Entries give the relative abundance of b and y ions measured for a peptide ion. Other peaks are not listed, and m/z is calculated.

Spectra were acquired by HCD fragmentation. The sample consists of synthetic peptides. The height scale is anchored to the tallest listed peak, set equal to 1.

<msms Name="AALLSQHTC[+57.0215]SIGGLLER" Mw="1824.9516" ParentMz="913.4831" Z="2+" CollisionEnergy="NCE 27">
<mzs>175.119 256.166 304.162 369.250 417.246 530.330 584.340 587.351 621.817 644.373 685.846 721.399 729.362 757.457 785.904 822.447 842.446 844.489 877.965 982.477 1004.519 1069.510 1105.567 1182.594 1242.626 1296.636 1370.685 1457.717 1522.805 1570.801 1651.847</mzs>
<intensities>0.350 0.770 0.110 0.210 0.180 0.100 0.160 0.110 0.390 0.620 0.170 0.350 0.770 0.190 0.580 0.160 0.530 0.280 0.070 0.150 0.540 0.120 1.000 0.130 0.950 0.150 0.320 0.660 0.070 0.110 0.130</intensities>
<ann>"y1" "b3" "y2" "b4" "y3" "y4" "b6" "y5" "y11^2" "y6" "y12^2" "b7" "y13^2" "y7" "y14^2" "b8" "y15^2" "y8" "y16^2" "b9" "y9" "b10" "y10" "b11" "y11" "b13" "y12" "y13" "b15" "y14" "b16"</ann>
</msms>

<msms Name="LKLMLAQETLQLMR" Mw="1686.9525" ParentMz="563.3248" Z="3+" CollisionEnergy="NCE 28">
<mzs>175.119 242.186 306.159 330.697 399.749 419.243 486.311 547.302 599.395 660.386 670.432 761.434 798.491 890.476 927.533 1018.535 1028.581</mzs>
<intensities>0.210 0.220 0.130 0.120 0.040 0.450 0.150 1.000 0.170 0.590 0.130 0.570 0.150 0.490 0.130 0.050 0.190</intensities>
<ann>"y1" "b2" "y2" "y5^2" "b7^2" "y3" "b4" "y4" "b5" "y5" "b6" "y6" "b7" "y7" "b8" "y8" "b9"</ann>
</msms>

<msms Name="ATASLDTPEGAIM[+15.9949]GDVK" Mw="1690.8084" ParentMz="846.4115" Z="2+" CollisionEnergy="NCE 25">
<mzs>147.113 173.092 244.129 246.181 331.161 418.230 444.245 516.755 559.272 565.265 567.279 660.320 678.349 681.334 724.851 749.386 760.369 806.408 886.415 935.450 1014.474 1032.503 1127.558 1133.551 1248.578 1361.662 1446.642 1448.694 1519.731 1545.710</mzs>
<intensities>0.040 0.040 0.020 0.060 0.130 0.070 0.090 0.050 0.150 0.110 0.030 0.250 0.070 0.020 0.060 0.030 0.050 0.100 0.030 0.030 0.040 1.000 0.020 0.280 0.410 0.090 0.010 0.040 0.020 0.010</intensities>
<ann>"y1" "b2" "b3" "y2" "b4" "y4" "b5" "y10^2" "b6" "y5" "y11^2" "b7" "y6" "y13^2" "y14^2" "y7" "y15^2" "y8" "b9" "y9" "b11" "y10" "b12" "y11" "y12" "y13" "b15" "y14" "y15" "b16"</ann>
</msms>

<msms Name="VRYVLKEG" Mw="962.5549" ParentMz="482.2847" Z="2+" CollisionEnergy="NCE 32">
<mzs>205.082 256.177 333.177 419.240 444.769 446.261 518.309 631.393 759.488</mzs>
<intensities>0.090 0.070 0.160 0.080 0.590 0.030 0.410 1.000 0.710</intensities>
<ann>"y2" "b2" "y3" "b3" "b7^2" "y4" "b4" "b5" "b6"</ann>
</msms>